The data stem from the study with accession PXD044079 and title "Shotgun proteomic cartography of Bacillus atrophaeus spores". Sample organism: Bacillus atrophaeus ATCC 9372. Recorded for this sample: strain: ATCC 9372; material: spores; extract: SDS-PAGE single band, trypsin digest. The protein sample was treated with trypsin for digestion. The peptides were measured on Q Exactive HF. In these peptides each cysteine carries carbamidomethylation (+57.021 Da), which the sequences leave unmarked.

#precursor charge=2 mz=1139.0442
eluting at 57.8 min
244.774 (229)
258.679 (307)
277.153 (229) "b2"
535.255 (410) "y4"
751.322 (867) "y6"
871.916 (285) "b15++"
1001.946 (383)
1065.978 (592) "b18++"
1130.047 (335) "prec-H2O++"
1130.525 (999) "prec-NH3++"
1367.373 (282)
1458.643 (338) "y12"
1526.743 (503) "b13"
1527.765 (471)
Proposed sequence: YLTIEAQGIREHDSEMQEK - good, 90%
PTMs: none
Calculated mass: 2276.0743 Da
Bond coverage: 5 of 18
Protein match: Germination protease (gpr, A0ABM5LZ34)
Location: 70-88
Species: Bacillus atrophaeus
Measured neutral mass: 2276.074 Da
Order taken from the database: Y1-L2, T3-Q7, G8-D13, S14-E15, M16-E18